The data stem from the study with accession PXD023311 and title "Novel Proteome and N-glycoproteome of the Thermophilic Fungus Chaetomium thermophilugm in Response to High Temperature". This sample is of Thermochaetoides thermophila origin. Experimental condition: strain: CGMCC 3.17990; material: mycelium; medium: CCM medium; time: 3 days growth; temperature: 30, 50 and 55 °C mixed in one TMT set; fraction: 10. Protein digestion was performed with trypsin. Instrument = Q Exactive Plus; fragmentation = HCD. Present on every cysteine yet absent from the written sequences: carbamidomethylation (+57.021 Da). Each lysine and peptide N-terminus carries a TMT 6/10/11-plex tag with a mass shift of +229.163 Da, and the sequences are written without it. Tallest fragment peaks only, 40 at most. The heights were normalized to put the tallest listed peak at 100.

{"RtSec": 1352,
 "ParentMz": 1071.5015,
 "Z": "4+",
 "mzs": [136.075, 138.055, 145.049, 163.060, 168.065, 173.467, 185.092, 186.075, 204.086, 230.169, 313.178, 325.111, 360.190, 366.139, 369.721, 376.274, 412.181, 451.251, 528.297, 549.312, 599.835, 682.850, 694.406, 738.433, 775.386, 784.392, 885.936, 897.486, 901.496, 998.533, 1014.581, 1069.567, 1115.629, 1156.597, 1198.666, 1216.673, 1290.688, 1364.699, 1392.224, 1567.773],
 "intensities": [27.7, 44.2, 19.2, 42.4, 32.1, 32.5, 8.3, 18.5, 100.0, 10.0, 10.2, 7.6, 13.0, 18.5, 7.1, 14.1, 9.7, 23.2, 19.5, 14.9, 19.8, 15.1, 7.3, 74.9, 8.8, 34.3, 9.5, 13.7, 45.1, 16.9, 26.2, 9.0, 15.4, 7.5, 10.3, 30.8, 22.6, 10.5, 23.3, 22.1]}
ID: GPGSPIYLTTPGEQSATGFNK, glycosylated (about 1703 Da of glycan, composition uncertain)
Probability correct: 90%
What each peak is: 136.075 = Y immonium, 138.055 = oxonium HexNAc fragment, 168.065 = oxonium HexNAc-2H2O, 185.092 = int SP, 186.075 = oxonium HexNAc-H2O, 204.086 = oxonium HexNAc, 230.169 = tag ion, 366.139 = oxonium HexHexNAc, 376.274 = y(1), 412.181 = int PGEQ, 528.297 = b(4), 682.850 = y(11) 2+, 694.406 = y(4), 738.433 = b(6), 775.386 = y(13)-NH3 2+, 901.496 = b(7), 1014.581 = b(8), 1115.629 = b(9), 1198.666 = b(10)-H2O, 1216.673 = b(10), 1290.688 = Y0 2+, 1364.699 = y(11), 1392.224 = Y1 2+